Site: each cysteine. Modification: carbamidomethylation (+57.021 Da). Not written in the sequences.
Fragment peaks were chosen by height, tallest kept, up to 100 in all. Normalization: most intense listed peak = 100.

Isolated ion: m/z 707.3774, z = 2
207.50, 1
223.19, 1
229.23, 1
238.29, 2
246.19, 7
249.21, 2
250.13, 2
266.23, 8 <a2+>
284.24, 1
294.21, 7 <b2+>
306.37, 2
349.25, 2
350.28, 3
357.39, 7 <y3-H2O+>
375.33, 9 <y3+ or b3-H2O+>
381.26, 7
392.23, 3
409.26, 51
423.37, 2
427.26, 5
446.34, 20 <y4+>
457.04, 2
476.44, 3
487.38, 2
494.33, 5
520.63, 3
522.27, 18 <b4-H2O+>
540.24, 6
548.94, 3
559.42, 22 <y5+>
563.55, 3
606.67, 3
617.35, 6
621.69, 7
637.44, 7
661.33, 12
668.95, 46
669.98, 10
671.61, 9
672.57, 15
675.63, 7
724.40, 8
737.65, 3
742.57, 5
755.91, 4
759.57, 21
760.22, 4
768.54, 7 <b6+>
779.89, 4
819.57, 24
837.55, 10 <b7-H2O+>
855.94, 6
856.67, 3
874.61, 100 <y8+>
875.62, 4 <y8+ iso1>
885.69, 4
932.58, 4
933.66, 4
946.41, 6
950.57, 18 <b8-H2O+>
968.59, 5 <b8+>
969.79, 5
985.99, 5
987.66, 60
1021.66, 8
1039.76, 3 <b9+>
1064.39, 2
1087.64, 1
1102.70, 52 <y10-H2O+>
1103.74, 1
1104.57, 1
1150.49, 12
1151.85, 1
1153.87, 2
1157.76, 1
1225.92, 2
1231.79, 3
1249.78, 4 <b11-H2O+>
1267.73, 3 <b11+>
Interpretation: HRVFEVSLADLQ
Confidence: 99%
Could also be: n/a
Modified residues: none | Elemental formula: C63H100N18O19 | Calculated monoisotopic mass: 1412.7412 Da | Mass error: -0.7 ppm | Specificity: one end was not made by the enzyme

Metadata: The sample comes from Arabidopsis thaliana. The digesting enzyme was trypsin. Spectra from LTQ Orbitrap Velos. Fragment masses are of low resolution, good to about 0.5 m/z.